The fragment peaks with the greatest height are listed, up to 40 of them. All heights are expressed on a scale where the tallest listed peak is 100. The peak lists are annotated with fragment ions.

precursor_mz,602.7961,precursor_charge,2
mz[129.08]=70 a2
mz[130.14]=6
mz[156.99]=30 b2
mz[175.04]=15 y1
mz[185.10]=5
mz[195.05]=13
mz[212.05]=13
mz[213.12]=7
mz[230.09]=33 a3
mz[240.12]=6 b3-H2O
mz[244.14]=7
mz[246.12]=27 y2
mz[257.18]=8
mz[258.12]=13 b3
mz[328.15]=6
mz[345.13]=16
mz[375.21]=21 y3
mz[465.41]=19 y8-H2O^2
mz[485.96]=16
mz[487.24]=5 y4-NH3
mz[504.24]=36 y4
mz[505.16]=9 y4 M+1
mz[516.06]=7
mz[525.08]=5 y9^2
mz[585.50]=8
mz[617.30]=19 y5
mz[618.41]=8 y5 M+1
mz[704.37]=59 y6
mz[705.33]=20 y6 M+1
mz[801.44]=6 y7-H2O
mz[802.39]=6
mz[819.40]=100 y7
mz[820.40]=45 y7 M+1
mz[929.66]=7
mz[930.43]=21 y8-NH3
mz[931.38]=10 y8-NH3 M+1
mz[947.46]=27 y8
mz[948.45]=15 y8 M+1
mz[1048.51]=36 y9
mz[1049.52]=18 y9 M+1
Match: GVTQDSIEEAR
Assignment confidence: 0.99
Lower-ranked matches: none
Molecular formula: C48H81N15O21
Precursor error: +3.7 ppm
Explained intensity: 84%
Protein match: Alanine aminotransferase 1 (PPP1R16A, A0A287BMB4)
Position in protein: 194-204
Neutral mass: 1203.578 Da
Order not shown by the fragments: G1-V2

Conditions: Sampled organism(s): Sus scrofa domesticus. Sample details: strain: Yorkshire; material: seminal plasma extracellular vesicles; extract: ultracentrifugation-isolated vesicles, urea lysis, FASP trypsin digest. The sample was digested using trypsin. Instrument: Orbitrap Fusion, HCD. The fragment scans are low resolution (about ±0.5 m/z).